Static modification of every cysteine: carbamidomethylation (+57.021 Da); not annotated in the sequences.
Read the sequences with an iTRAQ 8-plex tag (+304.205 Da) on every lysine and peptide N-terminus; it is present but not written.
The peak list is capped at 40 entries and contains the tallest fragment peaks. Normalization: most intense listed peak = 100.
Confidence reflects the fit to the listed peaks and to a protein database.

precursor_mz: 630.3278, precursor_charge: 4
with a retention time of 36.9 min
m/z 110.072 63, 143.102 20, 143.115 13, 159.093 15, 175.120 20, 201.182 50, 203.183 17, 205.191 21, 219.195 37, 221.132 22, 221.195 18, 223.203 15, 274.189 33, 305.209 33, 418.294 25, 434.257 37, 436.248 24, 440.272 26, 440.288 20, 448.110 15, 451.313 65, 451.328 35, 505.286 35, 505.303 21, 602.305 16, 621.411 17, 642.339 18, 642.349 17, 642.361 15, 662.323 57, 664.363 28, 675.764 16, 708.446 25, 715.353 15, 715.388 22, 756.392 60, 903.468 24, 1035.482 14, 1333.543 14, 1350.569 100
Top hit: EAHNFCDGDLVTFSGIK
Confidence in the match: firm
Modified residues: only the fixed ones | Calculated monoisotopic mass: 2517.2783 Da | Backbone bonds with an ion: 8 of 16 | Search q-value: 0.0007 | Stretches of unproven order: C6-D9, L10-F13, S14-I16
Annotation:
y1	451.31
y4	708.45
b1	434.26
b2	505.29
b3	642.35
b4	756.39
b5	903.47
b9	1350.57
y2-NH3^2	274.19
b9-NH3	1333.54
internal CDGD	448.11
immonium H	110.07
tag ion	305.21

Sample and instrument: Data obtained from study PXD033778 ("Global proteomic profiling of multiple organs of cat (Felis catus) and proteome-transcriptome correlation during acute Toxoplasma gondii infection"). The sample was prepared from Felis catus. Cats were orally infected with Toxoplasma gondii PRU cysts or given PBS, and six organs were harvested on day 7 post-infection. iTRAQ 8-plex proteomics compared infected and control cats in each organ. Recorded for this sample: time: 7 days post-infection. Protease: trypsin. Instrument used: TripleTOF 5600.